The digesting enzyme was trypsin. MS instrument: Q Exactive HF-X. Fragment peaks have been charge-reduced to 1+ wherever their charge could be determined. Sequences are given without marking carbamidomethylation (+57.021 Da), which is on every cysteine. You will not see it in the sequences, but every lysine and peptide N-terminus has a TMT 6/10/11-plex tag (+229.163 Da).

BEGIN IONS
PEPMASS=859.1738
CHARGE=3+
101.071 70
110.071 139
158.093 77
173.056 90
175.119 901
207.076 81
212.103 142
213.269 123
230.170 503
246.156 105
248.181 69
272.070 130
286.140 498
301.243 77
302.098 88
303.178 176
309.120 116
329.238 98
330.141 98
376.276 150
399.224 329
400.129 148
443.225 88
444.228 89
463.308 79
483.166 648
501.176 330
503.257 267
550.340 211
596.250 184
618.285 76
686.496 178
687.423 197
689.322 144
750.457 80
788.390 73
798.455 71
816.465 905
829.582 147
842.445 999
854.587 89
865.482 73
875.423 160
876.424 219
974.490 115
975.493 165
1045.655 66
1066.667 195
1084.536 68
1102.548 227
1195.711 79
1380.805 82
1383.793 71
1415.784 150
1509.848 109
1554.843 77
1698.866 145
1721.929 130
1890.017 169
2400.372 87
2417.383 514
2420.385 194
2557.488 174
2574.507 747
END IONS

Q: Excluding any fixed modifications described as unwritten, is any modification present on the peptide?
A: No reportable modification.

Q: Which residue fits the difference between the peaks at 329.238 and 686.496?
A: Spacing 357.258 -> lysine (K) with a TMT 6/10/11-plex tag, residue mass 357.258.

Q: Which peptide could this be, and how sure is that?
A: VKPAPDETSFSEALLKR
P(correct): 99%
Next best: nothing close

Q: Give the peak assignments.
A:
158.09: y1-NH3
175.12: y1
230.17: cleaved tag
301.24: a1
329.24: b1
686.50: b2
829.58: y5
854.59: b4
1045.66: y7
1066.67: b6
1195.71: b7
1380.81: y10
1383.79: b9
1509.85: y11
1721.93: y13
1890.02: y15